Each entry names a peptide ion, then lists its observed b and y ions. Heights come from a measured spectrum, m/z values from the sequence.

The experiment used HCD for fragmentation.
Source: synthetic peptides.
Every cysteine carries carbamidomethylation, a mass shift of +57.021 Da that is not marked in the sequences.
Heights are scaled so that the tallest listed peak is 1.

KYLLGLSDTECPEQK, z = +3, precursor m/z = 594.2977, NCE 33
147.1128,"0.130" <y1>
251.1370,"0.110" <y4 2+>
275.1714,"0.210" <y2>
292.1656,"0.040" <b2>
331.1523,"0.110" <y5 2+>
388.2393,"0.050" <b7 2+>
395.6736,"0.010" <y6 2+>
404.2140,"0.070" <y3>
405.2496,"0.130" <b3>
446.1975,"0.030" <y7 2+>
496.2766,"0.030" <b9 2+>
501.2667,"1.000" <y4>
518.3337,"0.200" <b4>
575.3552,"0.440" <b5>
661.2974,"0.710" <y5>
688.4392,"0.370" <b6>
775.4713,"0.080" <b7>
790.3400,"0.290" <y6>
890.4982,"0.200" <b8>
991.5459,"0.070" <b9>
1006.4146,"0.110" <y8>
1093.4467,"0.090" <y9>
1120.5885,"0.070" <b10>
1280.6191,"0.020" <b11>

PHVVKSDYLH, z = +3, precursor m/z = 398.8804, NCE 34
156.0768,"1.000" <y1>
235.1190,"0.500" <b2>
269.1608,"0.130" <y2>
334.1874,"0.120" <b3>
381.6927,"0.040" <y6 2+>
382.2085,"0.020" <b7 2+>
432.2242,"0.070" <y3>
433.2558,"0.030" <b4>
480.7611,"0.020" <y8 2+>
547.2511,"0.050" <y4>
549.2905,"0.020" <y9 2+>
634.2831,"0.100" <y5>
762.3781,"0.060" <y6>
861.4465,"0.030" <y7>

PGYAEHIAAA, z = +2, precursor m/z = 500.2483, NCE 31
155.0815,"0.230" <b2>
161.0921,"0.150" <y2>
232.1292,"0.070" <y3>
318.1448,"0.100" <b3>
328.1454,"0.910" <b6 2+>
384.6874,"0.620" <b7 2+>
389.1819,"0.030" <b4>
420.2060,"0.710" <b8 2+>
455.7245,"0.200" <b9 2+>
482.2722,"0.070" <y5>
518.2245,"0.210" <b5>
655.2834,"1.000" <b6>
682.3519,"0.050" <y7>
768.3675,"0.110" <b7>
839.4046,"0.090" <b8>
845.4152,"0.060" <y8>
902.4366,"0.190" <y9>

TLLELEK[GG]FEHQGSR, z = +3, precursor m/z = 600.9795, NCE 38
175.1190,"0.110" <y1>
215.1390,"1.000" <b2>
262.1510,"0.060" <y2>
292.6486,"0.030" <y5 2+>
319.1725,"0.320" <y3>
328.2231,"0.070" <b3>
430.7041,"0.040" <y7 2+>
447.2310,"0.350" <y4>
457.2657,"0.030" <b4>
551.7731,"0.290" <y8 2+>
584.2899,"0.580" <y5>
616.2944,"0.200" <y9 2+>
672.8364,"0.320" <y10 2+>
713.3325,"0.480" <y6>
737.3577,"0.170" <y11 2+>
793.8997,"0.190" <y12 2+>
860.4009,"0.840" <y7>
1102.5388,"0.290" <y8>
1231.5814,"0.170" <y9>
1344.6655,"0.090" <y10>

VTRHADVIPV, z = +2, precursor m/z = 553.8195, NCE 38
215.1390,"1.000" <y2>
340.6774,"0.320" <b6 2+>
357.2245,"0.050" <b3>
390.2116,"0.060" <b7 2+>
494.2834,"0.020" <b4>
565.3205,"0.020" <b5>
680.3475,"0.850" <b6>
779.4158,"0.440" <b7>
892.4999,"0.150" <b8>

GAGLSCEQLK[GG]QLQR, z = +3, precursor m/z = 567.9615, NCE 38
129.0659,"0.420" <b2>
175.1190,"0.450" <y1>
186.0873,"0.320" <b3>
299.1714,"0.040" <b4>
303.1775,"0.430" <y2>
393.7327,"0.060" <y5 2+>
416.2616,"0.550" <y3>
544.3202,"1.000" <y4>
658.8406,"0.060" <y9 2+>
702.3566,"0.060" <y10 2+>
786.4581,"0.920" <y5>
899.5421,"0.620" <y6>
1027.6007,"0.530" <y7>
1156.6433,"0.410" <y8>
1316.6740,"0.070" <y9>
1403.7059,"0.070" <y10>